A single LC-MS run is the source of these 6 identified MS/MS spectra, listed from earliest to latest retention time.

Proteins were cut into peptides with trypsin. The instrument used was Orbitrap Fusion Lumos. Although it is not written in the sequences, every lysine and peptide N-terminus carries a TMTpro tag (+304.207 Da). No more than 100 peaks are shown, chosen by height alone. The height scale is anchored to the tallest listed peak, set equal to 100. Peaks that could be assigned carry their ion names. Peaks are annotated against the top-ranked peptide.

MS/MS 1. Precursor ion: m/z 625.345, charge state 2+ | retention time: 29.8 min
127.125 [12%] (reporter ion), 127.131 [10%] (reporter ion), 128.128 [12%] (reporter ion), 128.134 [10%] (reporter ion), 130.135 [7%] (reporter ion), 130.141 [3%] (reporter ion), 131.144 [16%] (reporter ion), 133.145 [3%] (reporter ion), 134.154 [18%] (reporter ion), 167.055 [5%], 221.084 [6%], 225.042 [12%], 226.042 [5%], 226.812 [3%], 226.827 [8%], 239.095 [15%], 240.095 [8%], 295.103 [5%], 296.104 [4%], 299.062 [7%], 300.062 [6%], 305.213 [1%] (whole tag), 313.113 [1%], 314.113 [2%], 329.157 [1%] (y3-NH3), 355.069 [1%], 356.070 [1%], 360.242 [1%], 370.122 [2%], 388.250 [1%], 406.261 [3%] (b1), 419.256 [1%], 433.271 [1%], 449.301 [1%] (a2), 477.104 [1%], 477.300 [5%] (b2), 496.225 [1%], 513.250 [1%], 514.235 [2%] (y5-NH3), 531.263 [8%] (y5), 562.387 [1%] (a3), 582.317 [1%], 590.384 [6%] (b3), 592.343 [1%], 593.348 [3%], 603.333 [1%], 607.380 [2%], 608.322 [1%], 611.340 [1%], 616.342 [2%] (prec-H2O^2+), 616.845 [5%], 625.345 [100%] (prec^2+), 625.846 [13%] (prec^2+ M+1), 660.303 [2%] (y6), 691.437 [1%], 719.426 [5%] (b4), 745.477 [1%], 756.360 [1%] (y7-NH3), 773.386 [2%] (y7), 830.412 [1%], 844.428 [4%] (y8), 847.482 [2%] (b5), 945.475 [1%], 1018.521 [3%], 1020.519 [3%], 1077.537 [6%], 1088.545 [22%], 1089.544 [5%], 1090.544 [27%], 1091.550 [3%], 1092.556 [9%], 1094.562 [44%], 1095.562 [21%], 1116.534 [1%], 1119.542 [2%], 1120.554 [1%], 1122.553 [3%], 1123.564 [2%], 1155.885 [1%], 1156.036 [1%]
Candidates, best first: {"TAIEQGNGR": "high"}

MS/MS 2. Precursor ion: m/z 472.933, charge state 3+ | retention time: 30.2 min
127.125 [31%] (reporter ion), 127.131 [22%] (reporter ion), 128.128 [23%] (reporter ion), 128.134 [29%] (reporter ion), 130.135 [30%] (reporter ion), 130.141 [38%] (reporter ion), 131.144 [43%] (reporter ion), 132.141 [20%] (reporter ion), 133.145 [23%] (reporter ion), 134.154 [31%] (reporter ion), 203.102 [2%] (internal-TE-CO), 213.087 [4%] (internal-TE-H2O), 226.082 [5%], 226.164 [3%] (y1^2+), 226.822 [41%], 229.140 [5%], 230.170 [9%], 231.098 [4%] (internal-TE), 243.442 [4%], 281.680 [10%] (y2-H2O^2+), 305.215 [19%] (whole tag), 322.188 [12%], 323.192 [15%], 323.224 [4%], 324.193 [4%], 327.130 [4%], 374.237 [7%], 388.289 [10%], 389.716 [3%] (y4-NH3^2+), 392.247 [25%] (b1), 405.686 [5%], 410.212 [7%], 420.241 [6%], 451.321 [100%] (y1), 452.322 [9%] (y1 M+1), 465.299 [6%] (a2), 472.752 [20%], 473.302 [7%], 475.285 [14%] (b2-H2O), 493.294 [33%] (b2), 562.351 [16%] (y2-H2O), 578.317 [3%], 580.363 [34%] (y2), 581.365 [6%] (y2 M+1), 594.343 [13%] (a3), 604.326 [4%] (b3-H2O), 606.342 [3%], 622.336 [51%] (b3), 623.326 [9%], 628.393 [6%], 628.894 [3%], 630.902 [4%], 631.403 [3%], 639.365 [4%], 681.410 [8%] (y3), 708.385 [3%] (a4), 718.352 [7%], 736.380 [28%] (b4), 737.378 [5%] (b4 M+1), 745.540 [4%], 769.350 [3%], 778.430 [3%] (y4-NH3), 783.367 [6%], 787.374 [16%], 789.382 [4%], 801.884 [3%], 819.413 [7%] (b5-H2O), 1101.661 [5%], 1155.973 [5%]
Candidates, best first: {"STENTEK": "high"}

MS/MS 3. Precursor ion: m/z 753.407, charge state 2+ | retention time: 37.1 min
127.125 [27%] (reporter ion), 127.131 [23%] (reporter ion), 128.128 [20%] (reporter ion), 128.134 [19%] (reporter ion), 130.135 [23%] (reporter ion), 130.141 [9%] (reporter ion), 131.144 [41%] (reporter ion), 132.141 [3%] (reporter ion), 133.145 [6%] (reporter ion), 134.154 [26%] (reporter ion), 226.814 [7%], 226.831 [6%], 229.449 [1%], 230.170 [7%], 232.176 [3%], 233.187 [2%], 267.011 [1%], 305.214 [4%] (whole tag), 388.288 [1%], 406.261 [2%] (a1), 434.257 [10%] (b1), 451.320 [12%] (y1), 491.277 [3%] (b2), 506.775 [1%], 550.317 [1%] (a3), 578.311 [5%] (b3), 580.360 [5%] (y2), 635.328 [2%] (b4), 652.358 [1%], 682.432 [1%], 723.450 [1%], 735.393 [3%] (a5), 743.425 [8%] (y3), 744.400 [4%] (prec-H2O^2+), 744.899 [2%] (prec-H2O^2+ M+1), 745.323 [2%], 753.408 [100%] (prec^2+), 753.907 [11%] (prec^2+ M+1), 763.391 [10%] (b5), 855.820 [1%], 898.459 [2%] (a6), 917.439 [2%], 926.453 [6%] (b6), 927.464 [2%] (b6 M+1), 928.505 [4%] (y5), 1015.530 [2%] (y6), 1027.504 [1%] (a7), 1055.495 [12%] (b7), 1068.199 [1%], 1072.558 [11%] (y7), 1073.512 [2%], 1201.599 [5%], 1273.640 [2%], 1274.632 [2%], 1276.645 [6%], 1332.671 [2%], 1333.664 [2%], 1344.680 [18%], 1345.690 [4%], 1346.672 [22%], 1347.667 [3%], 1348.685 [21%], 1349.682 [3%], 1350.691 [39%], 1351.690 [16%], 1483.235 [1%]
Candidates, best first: {"EGSGQYEK": "high"}

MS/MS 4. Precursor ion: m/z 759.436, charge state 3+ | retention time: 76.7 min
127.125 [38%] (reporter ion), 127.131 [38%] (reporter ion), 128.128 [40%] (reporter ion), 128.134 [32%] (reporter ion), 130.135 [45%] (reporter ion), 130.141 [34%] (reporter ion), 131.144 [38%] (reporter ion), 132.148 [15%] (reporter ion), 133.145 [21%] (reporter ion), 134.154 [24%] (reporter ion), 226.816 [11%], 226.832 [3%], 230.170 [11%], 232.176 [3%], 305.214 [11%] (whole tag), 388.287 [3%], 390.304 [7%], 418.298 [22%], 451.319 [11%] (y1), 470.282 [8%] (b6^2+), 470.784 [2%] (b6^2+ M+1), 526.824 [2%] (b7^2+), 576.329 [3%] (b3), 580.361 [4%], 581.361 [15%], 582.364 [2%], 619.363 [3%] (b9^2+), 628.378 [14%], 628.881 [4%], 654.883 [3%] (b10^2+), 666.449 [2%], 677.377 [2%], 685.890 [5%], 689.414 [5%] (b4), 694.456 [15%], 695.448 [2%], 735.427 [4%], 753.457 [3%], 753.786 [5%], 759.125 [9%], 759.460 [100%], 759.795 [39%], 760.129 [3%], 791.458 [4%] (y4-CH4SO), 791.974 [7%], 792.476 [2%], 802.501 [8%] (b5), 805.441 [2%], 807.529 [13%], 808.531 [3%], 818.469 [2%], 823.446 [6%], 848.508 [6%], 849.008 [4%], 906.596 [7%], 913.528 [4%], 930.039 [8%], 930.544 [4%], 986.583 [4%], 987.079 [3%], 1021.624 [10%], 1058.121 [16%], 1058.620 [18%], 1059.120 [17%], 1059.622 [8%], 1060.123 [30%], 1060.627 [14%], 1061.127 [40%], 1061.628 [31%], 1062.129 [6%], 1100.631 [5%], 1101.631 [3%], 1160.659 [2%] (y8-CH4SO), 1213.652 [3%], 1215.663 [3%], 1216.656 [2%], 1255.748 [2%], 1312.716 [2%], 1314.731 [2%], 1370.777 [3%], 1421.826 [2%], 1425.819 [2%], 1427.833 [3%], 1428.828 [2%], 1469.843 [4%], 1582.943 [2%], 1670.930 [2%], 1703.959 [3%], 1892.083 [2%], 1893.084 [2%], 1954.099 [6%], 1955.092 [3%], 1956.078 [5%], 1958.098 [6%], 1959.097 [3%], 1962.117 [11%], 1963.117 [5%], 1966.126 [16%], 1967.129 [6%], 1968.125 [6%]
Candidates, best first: {"AAEIIHIGQAIM[Oxidation]EQK": "fairly high"}
Likely interfering peptide: LYLIVDKENEK, charge 3, m/z 759.46; its peaks: y2 580.361, b2 581.361, b4 807.529, y4 823.446, b5 906.596, b6 1021.624, y5 1255.748, y6 1370.777, y7 1469.843

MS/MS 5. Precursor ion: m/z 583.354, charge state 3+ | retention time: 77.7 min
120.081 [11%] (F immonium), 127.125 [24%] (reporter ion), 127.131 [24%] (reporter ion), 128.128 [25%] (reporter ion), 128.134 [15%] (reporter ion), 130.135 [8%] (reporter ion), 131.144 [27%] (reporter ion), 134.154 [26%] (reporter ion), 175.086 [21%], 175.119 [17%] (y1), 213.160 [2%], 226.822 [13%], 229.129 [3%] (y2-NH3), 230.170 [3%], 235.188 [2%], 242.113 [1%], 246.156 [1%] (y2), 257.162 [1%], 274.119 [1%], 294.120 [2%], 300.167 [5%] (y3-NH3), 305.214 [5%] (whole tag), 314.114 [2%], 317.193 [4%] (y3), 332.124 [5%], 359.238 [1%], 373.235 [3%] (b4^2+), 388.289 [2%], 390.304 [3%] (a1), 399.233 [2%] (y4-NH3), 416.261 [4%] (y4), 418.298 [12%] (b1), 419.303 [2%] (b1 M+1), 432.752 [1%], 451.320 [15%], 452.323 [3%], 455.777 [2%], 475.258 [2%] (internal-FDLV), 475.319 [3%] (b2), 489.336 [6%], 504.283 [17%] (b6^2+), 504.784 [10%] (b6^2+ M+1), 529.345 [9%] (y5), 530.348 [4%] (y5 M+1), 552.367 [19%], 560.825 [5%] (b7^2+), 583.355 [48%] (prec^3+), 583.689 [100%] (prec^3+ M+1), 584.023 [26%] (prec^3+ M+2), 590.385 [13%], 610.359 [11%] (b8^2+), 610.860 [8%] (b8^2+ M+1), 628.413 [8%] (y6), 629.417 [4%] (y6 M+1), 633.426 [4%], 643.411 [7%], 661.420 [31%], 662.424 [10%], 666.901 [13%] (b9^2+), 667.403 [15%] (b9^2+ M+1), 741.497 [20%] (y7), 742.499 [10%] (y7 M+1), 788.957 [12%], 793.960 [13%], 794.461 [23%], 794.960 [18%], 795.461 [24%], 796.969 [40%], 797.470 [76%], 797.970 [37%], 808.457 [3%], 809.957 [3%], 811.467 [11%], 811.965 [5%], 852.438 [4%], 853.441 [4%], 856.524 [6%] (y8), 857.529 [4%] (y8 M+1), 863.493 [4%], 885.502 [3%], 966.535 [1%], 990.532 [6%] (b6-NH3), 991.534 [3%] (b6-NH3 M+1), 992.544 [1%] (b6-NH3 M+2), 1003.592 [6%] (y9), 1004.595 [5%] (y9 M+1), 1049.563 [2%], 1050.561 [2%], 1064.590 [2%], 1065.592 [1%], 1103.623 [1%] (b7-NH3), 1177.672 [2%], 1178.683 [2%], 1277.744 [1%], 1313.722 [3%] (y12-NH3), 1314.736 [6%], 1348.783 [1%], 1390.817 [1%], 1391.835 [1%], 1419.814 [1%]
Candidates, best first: {"IGNRFDLVLVAAR": "high"}

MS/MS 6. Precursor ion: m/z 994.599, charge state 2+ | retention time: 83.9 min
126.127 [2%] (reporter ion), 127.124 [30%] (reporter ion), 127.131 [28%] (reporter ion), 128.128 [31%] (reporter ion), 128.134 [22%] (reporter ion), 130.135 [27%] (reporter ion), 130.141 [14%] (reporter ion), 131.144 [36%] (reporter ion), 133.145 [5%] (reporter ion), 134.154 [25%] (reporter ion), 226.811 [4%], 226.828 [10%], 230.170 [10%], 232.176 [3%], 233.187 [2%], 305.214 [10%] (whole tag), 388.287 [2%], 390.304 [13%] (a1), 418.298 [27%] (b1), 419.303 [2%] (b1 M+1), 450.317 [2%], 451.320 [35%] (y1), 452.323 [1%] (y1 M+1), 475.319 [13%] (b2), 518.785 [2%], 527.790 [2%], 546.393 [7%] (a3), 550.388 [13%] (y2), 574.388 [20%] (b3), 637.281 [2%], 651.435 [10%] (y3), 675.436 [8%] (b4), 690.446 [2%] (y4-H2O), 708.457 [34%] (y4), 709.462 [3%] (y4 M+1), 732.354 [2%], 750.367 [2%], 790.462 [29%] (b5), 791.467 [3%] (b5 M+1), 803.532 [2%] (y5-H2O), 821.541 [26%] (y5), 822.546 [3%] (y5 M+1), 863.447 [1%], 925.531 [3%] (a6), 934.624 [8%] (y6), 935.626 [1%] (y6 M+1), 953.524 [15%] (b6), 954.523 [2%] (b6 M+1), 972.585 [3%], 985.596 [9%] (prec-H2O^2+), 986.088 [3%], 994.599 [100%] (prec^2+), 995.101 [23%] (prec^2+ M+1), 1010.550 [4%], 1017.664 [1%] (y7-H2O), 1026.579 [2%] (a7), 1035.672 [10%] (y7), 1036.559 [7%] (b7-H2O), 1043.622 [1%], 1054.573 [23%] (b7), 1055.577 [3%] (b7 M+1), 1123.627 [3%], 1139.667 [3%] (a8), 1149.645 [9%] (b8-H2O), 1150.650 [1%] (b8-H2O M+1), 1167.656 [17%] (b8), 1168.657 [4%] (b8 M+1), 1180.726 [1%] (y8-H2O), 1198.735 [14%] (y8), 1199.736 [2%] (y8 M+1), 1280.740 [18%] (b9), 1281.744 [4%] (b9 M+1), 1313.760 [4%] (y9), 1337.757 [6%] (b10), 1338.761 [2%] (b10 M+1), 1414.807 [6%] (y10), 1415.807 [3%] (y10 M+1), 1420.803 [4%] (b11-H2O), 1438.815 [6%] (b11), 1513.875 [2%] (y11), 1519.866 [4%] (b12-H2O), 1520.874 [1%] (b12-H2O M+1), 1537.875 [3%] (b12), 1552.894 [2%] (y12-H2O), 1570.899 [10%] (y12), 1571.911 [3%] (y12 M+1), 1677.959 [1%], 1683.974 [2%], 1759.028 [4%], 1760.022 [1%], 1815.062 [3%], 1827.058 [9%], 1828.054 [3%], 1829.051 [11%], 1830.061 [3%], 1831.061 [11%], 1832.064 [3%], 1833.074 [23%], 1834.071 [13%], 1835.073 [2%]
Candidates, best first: {"IGVTDYTILGTVK": "high"}